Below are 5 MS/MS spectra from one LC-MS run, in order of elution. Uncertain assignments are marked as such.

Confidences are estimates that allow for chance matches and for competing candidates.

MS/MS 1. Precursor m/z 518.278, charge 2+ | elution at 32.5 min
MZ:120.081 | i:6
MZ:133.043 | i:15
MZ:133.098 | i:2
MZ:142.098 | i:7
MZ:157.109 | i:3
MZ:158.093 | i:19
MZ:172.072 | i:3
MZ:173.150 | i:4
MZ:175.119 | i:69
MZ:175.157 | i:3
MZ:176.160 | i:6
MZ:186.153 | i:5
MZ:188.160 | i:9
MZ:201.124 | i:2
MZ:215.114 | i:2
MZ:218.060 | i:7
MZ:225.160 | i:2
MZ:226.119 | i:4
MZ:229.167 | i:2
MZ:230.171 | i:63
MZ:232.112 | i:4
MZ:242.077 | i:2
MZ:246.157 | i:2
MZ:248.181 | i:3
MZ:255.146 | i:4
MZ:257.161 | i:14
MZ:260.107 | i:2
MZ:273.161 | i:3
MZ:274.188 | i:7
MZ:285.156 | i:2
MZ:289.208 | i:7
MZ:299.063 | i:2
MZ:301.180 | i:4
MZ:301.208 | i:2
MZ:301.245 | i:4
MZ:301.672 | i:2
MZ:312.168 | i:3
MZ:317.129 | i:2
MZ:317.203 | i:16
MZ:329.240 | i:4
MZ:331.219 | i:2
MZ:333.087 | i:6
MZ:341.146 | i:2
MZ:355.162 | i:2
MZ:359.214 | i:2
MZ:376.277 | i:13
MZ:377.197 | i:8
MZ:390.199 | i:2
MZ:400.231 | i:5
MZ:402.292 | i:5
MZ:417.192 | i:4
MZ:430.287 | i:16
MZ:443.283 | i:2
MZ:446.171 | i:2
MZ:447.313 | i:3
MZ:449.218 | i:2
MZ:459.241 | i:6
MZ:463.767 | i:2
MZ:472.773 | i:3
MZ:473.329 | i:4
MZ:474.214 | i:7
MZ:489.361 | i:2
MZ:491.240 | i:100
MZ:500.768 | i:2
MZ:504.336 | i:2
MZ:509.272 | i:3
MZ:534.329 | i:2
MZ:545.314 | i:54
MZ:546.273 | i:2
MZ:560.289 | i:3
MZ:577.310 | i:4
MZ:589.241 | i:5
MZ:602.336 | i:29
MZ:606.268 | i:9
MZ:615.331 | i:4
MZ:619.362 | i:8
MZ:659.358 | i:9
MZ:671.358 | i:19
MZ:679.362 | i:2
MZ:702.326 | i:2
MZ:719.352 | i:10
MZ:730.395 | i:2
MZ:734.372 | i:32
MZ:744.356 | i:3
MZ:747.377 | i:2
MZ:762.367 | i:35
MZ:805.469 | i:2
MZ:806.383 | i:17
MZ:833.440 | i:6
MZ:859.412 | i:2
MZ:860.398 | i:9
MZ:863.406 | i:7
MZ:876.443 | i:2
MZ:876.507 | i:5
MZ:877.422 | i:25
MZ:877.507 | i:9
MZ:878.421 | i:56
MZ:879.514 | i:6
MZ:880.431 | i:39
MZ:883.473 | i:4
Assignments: y4 at 491.240, y1 at 175.119, whole tag at 230.171, b3 at 545.314, b5 at 762.367, a5 at 734.372, b4 at 602.336, y1-NH3 at 158.093, b2 at 430.287, b1 at 317.203, imm C(cam) at 133.043, y2-NH3 at 257.161, y6 at 719.352, y5 at 606.268, internal GC[Carbamidomethyl] at 218.060, a1 at 289.208, y2 at 274.188, y4-NH3 at 474.214, internal DGC[Carbamidomethyl] at 333.087, a2 at 402.292, y5-NH3 at 589.241, internal C[Carbamidomethyl]V-CO at 232.112, y3-NH3 at 417.192, precursor-H2O++ at 509.272, b5-H2O at 744.356, y1-H2O at 157.109, internal GC[Carbamidomethyl]V at 317.129, internal LDGC[Carbamidomethyl] at 446.171, y6-NH3 at 702.326, internal C[Carbamidomethyl]V at 260.107
Peptide: [TMT6plex]-SLDGC[Carbamidomethyl]VR
Confidence: 99%
Intensity explained: 58%; Observed mass: 1034.541 Da

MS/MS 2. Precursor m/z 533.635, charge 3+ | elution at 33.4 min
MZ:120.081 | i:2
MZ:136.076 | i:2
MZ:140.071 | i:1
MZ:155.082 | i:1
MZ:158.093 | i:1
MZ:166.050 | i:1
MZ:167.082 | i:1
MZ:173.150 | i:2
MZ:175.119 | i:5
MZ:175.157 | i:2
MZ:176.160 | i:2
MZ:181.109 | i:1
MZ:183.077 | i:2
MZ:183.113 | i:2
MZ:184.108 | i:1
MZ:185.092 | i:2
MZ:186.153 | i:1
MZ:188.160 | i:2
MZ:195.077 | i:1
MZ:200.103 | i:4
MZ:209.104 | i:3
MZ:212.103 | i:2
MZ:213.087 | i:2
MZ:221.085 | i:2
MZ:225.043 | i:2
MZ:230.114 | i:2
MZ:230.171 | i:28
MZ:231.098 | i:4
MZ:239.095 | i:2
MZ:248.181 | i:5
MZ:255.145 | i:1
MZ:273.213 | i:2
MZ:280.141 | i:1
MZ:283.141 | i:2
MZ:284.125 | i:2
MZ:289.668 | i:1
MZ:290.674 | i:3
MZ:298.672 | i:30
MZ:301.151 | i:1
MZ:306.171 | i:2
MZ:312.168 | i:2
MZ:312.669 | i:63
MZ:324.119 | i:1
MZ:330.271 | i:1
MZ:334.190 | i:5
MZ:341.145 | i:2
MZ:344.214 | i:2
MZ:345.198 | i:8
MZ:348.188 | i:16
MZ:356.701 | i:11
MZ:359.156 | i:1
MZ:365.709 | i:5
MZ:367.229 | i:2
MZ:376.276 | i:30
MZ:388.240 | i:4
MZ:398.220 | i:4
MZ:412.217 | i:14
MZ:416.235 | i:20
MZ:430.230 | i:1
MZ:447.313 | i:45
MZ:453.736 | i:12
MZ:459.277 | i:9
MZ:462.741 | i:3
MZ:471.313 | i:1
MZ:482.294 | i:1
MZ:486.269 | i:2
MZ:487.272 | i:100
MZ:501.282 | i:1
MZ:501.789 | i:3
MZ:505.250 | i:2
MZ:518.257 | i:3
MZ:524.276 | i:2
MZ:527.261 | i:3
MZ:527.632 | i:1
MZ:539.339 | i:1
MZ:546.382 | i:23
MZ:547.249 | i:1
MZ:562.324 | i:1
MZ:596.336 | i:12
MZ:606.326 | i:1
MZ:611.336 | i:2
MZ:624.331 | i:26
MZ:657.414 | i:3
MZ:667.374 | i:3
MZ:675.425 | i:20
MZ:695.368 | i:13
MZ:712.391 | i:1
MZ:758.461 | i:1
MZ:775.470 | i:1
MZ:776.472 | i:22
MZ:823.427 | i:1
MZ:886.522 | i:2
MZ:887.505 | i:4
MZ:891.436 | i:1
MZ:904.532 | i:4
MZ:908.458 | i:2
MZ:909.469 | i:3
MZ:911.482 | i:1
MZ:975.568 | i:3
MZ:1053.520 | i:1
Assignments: b3 at 487.272, b4++ at 312.669, y2 at 447.313, y1 at 376.276, whole tag at 230.171, b4 at 624.331, y3 at 546.382, y5 at 776.472, b2 at 416.235, y4 at 675.425, b5++ at 348.188, b6++ at 412.217, b5 at 695.368, b7-H2O++ at 453.736, a4 at 596.336, a3 at 459.277, b1 at 345.198, y6-NH3 at 887.505, b2-H2O at 398.220, a2 at 388.240, internal TE at 231.098, y6 at 904.532, internal AQ at 200.103, b7++ at 462.741, internal AH at 209.104, b8++ at 527.261, y4-H2O at 657.414, b8-H2O++ at 518.257, y7 at 975.568, a5 at 667.374, internal QT-H2O at 212.103, internal AQT-H2O at 283.141, internal QTE-H2O at 341.145, internal TE-H2O at 213.087, internal QT at 230.114, y6-H2O at 886.522, internal AQT at 301.151, b4-H2O at 606.326, b8 at 1053.520, internal AH-CO at 181.109, internal AAH at 280.141, b6 at 823.427, precursor-H2O+++ at 527.632, internal QTE at 359.156, y5-H2O at 758.461
Peptide: [TMT6plex]-DAAHAQTEVAK[TMT6plex]
Confidence: 99%
Intensity explained: 79%; Observed mass: 1597.883 Da

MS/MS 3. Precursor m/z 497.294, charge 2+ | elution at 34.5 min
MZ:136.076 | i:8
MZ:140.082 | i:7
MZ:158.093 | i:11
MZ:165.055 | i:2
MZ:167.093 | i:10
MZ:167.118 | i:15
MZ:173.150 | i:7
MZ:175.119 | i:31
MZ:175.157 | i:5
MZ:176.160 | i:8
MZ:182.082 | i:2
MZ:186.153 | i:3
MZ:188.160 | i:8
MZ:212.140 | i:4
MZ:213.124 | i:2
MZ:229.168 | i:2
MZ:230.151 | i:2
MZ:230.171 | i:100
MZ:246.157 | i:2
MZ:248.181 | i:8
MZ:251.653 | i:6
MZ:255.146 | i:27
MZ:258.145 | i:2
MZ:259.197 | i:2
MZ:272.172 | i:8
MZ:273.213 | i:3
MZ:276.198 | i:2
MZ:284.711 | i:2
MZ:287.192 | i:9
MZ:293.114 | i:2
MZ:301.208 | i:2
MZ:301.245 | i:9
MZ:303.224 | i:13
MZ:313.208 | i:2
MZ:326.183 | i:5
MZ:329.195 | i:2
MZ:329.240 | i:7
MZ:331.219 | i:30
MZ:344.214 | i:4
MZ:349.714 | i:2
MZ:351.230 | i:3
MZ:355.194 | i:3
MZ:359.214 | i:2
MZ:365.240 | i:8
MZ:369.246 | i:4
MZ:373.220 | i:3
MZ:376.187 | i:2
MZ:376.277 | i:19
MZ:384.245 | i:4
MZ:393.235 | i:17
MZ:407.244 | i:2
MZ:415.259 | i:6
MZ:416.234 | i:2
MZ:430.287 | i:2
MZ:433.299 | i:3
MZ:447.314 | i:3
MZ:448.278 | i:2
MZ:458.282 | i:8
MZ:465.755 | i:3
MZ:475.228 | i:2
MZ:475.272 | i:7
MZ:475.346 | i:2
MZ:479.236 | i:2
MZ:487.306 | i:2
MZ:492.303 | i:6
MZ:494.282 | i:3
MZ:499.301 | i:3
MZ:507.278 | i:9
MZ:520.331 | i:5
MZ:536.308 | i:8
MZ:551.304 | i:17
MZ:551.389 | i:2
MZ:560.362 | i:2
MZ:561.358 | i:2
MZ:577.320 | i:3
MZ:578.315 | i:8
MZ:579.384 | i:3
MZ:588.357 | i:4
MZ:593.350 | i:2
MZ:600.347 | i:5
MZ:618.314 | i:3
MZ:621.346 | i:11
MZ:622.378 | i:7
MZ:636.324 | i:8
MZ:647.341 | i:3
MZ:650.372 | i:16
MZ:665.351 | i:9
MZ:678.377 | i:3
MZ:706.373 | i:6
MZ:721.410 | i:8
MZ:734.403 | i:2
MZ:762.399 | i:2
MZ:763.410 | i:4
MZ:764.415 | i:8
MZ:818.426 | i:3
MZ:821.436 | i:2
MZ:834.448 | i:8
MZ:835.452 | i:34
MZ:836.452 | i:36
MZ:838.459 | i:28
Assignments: whole tag at 230.171, y1 at 175.119, y2-NH3 at 255.146, b3 at 551.304, b1 at 393.235, b4 at 650.372, y1-NH3 at 158.093, y2 at 272.172, a1 at 365.240, b5 at 721.410, imm Y at 136.076, a4 at 622.378, y6 at 600.347, y3-NH3 at 326.183, y5 at 499.301, b2 at 494.282, internal TGV at 258.145
Peptide: [TMT6plex]-YTGVAPR with an M+1 precursor
Confidence: 98%
Intensity explained: 36%; Observed mass: 992.573 Da (M+1 peak)

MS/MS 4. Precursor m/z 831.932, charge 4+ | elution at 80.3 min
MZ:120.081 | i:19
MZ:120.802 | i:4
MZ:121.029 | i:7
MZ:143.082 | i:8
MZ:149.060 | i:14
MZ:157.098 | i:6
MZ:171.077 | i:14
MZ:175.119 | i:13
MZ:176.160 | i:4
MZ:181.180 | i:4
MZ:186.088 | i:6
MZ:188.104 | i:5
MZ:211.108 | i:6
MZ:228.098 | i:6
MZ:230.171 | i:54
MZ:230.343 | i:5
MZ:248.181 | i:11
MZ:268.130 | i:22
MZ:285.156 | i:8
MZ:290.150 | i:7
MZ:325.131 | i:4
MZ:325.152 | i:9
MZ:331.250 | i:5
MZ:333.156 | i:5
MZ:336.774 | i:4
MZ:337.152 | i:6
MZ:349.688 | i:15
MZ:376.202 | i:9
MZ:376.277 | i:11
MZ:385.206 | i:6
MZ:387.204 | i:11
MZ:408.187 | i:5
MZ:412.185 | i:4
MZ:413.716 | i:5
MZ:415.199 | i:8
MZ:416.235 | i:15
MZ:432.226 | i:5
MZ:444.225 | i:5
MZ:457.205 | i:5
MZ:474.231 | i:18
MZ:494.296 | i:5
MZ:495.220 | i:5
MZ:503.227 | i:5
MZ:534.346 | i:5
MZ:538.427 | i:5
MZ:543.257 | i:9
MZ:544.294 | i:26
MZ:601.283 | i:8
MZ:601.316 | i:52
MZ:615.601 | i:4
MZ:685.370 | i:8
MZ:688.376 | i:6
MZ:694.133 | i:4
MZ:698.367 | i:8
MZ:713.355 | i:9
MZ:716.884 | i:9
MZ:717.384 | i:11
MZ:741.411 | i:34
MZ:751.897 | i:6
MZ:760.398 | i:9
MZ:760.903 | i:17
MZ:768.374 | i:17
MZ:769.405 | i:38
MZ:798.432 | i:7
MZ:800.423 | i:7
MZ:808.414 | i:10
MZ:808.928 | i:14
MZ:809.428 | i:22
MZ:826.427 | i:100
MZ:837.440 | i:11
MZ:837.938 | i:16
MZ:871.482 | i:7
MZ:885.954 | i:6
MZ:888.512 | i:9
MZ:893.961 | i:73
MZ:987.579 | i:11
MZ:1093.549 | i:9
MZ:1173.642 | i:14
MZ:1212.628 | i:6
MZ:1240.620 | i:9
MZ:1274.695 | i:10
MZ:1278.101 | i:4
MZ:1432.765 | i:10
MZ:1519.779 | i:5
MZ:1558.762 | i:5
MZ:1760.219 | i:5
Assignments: b7 at 826.427, y16++ at 893.961, whole tag at 230.171, b4 at 601.316, b6 at 769.405, a6 at 741.411, b3 at 544.294, y14++ iso1 at 809.428, internal GPP[Oxidation] at 268.130, imm F at 120.081, y4 at 474.231, y15++ iso1 at 837.938, b2 at 416.235, y9 at 1173.642, internal P[Oxidation]G at 171.077, y14++ at 808.928, y1 at 175.119, y12++ iso1 at 717.384, y7 at 987.579, y15++ at 837.440, y12 at 1432.765, b7-H2O at 808.414, y10 at 1274.695, b11 at 1240.620, y6 at 888.512, internal PP[Oxidation]GFQ at 543.257, y13++ at 760.398, y12++ at 716.884, internal GPP[Oxidation]G at 325.152, b10 at 1093.549, internal PP[Oxidation]GF at 415.199, internal P[Oxidation]G-CO at 143.082, b5 at 698.367, a7 at 798.432, y6-NH3 at 871.482, internal QG at 186.088, y11++ at 688.376, internal PP[Oxidation] at 211.108, internal VG at 157.098, a11 at 1212.628, internal GFQ at 333.156, internal P[Oxidation]GFQG at 503.227, y7++ at 494.296, y4-NH3 at 457.205, internal EQGP at 412.185
Peptide: [TMT6plex]-GEQGPAGPP[Oxidation]GFQGLP[Oxidation]GPSGTTGEVGK[TMT6plex]P[Oxidation]GER
Confidence: 70%
Observed mass: 3323.699 Da

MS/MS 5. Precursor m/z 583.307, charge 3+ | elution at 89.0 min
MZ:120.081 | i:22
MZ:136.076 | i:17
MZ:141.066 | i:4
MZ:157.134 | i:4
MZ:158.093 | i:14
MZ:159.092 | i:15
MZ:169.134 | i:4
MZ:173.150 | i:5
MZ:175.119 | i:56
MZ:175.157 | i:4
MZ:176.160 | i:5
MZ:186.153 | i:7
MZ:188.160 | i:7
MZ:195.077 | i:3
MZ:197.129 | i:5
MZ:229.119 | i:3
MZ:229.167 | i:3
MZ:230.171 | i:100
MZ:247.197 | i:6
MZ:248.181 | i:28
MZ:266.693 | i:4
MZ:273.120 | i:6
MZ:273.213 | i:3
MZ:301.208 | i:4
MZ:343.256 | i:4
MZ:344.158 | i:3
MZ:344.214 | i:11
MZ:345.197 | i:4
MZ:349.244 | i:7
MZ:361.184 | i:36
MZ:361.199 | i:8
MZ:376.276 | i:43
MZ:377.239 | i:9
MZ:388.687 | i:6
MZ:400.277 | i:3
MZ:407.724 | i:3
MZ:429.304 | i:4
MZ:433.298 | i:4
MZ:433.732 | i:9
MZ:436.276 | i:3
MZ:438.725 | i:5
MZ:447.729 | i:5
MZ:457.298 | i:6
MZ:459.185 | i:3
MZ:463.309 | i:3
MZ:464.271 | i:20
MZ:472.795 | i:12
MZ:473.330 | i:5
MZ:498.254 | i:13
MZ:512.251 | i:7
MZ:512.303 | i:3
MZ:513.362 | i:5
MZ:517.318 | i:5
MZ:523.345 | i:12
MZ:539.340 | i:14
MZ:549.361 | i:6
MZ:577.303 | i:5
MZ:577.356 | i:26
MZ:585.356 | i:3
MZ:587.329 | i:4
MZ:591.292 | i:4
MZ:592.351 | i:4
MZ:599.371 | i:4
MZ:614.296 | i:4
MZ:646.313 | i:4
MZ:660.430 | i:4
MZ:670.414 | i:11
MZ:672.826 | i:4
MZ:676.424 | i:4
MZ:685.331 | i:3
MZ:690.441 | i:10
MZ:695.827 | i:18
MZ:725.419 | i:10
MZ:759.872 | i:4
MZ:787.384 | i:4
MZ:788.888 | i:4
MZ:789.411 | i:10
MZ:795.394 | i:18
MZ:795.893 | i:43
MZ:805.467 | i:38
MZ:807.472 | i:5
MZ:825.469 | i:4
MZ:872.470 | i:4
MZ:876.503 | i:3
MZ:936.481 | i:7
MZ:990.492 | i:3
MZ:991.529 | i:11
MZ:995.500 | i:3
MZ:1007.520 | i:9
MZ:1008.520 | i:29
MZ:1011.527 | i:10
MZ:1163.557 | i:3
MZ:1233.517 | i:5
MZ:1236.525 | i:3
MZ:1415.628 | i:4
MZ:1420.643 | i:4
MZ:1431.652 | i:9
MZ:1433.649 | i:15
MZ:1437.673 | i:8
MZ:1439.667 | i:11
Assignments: no assignments
Peptide: no confident match
Observed mass: 1746.899 Da

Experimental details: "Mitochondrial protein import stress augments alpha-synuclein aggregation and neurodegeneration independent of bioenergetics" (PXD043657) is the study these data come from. Organism: Mus musculus. Sample details: material: spinal cord, Triton X-100 insoluble fraction; extract: 0.5% Triton X-100 insoluble fraction. Digested with trypsin. Instrument used: Orbitrap Fusion Lumos.